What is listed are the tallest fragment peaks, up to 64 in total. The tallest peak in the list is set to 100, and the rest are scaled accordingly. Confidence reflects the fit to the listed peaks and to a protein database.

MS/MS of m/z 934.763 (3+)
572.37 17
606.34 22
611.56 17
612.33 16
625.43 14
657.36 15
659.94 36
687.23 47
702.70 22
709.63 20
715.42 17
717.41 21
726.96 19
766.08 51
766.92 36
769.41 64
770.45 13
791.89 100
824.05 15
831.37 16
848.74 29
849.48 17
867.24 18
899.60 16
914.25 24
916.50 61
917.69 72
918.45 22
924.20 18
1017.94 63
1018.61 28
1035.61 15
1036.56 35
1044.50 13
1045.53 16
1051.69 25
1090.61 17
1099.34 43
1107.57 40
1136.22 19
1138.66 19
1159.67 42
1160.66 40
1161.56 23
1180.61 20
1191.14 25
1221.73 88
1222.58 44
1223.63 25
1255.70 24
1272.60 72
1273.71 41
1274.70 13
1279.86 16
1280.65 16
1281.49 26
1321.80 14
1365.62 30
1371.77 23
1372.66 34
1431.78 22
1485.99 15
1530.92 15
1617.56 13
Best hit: FENVGM[+15.9949]ENVANPVIIDQFYC[+57.0215]DSPK (prob. 0.90)
Modified residues: oxidation on M6 and carbamidomethylation on C20 | Calculated monoisotopic mass: 2801.2677 Da | Explained intensity: 45% | Bond coverage: 11 of 23 | Source protein: endo-polygalacturonase (POPTR_008G211900, U5G6X0) | Residues: 332-355 | Precursor neutral mass: 2801.267 Da
Annotation:
* 606.34 = y5
* 611.56 = b11++
* 659.94 = b12++
* 709.63 = b13++
* 766.08 = b14++
* 769.41 = y6
* 770.45 = y6 M+1
* 848.74 = y14++
* 916.50 = y7
* 1017.94 = b18++
* 1018.61 = b9-H2O
* 1036.56 = b9
* 1044.50 = y8
* 1099.34 = b19++
* 1107.57 = b10
* 1159.67 = y9
* 1221.73 = b11
* 1222.58 = b11 M+1
* 1272.60 = y10
* 1273.71 = y10 M+1
* 1530.92 = b14

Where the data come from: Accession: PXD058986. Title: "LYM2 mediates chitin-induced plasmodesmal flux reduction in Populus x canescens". The analysed material came from Populus tremula x Populus alba. The sample: strain: INRA 717-1B4; material: leaf; extract: chitin bead affinity pull-down, SDS-PAGE gel slice in-gel tryptic digest. Protease for the digest: trypsin. Mass spectrometer used: LTQ Orbitrap Velos. The fragment scans are low resolution (about ±0.5 m/z).